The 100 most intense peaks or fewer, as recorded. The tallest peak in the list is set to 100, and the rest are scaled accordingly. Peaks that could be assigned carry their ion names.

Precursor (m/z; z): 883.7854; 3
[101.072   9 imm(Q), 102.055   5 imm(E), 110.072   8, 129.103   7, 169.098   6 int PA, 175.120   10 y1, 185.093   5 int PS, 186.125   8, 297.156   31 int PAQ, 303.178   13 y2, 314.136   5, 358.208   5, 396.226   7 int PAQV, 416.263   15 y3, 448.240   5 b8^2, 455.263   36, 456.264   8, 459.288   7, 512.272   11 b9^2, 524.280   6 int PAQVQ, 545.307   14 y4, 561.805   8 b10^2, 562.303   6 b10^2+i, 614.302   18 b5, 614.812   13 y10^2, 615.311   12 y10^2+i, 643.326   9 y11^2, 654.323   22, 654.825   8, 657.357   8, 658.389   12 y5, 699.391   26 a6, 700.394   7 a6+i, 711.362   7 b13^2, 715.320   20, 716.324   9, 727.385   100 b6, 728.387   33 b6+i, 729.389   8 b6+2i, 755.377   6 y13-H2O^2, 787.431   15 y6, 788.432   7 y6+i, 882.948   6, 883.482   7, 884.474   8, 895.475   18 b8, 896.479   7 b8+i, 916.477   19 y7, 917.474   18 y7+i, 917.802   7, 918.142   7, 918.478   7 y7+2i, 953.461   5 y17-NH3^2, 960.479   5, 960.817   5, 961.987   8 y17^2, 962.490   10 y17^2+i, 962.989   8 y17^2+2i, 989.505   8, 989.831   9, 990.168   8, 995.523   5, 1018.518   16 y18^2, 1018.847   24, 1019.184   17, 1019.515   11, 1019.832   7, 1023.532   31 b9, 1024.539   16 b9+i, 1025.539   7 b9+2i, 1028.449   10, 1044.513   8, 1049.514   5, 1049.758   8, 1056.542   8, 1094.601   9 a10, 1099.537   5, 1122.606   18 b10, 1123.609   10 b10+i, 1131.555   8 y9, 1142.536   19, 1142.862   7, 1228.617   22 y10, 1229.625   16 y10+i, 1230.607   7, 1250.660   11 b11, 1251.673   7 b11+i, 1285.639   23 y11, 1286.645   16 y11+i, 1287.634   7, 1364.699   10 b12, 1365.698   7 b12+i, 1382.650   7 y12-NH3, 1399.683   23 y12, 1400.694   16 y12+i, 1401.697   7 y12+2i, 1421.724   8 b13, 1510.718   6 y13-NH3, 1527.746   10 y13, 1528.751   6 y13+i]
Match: RQNSQLPAQVQNGPSQEELEIQR 99%
Elemental formula: C109H181N37O40 | Monoisotopic mass: 2648.3267 Da | Explained intensity: 69% | Cleavages seen: 16 of 22 | Measured neutral mass: 2648.334 Da | Residues the ladder does not order: R1-Q5, P7-A8, S15-Q16

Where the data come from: The sample analysed here came from Homo sapiens. Conditions of this sample: material: cultured cells; method: SILAC triplex (light, medium, heavy), Q Exactive HCD DDA; mixed cell types: embryonic stem cells, embryonic stem cell-derived MSC, bone marrow-derived MSC; extract: cytosolic protein fraction; fraction: 3. The data were collected using HCD fragmentation.